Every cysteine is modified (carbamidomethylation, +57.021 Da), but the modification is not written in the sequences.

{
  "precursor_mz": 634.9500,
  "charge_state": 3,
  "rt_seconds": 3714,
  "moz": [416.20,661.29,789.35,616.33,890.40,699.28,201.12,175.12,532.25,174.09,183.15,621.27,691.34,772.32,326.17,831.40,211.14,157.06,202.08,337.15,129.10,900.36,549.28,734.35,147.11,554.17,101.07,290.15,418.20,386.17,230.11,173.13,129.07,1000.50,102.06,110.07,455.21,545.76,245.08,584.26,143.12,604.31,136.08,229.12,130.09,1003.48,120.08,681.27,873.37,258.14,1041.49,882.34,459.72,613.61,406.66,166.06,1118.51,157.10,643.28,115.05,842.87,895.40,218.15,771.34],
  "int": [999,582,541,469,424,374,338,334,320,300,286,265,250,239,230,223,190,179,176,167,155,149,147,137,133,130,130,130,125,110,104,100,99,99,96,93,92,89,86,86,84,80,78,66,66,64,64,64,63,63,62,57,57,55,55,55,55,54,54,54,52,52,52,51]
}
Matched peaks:
| m/z | ion |
|---|---|
| 175.12 | y1 |
| 290.15 | y2 |
| 418.20 | y3 |
| 532.25 | y4 |
| 661.29 | y5 |
| 789.35 | y6 |
| 890.40 | y7 |
| 1003.48 | y8 |
| 1118.51 | y9 |
| 202.08 | b2 |
| 900.36 | b8 |
| 643.28 | y5-H2O |
| 771.34 | y6-H2O |
| 772.32 | y6-NH3 |
| 386.17 | y6-H2O^2 |
| 873.37 | y7-NH3 |
| 842.87 | y14-NH3^2 |
| 882.34 | b8-H2O |
| 174.09 | a2 |
| 326.17 | int. PLD |
| 455.21 | int. PLDE |
| 584.26 | int. PLDEE |
| 699.28 | int. PLDEEN(+0.98) |
| 101.07 | imm. Q |
| 102.06 | imm. E |
Candidate sequences:
1. NSPLDEEN(+0.98)LTQENQDR (highly likely)
Molecular formula: C75H119N23O35; Calculated mass: 1901.8239 Da; Precursor mass error: +2.2 ppm; Bonds covered: 10 of 15; Protein match: Alpha-1-antichymotrypsin (SERPINA3, P01011); Residues: 26-41

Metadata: Sample from Homo sapiens. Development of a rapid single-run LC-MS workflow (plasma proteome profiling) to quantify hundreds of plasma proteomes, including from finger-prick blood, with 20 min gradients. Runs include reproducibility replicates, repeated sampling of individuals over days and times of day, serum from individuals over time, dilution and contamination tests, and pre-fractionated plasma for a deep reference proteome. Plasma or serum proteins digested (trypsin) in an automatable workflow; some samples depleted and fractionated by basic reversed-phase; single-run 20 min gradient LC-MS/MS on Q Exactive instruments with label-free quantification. Fragmented by HCD.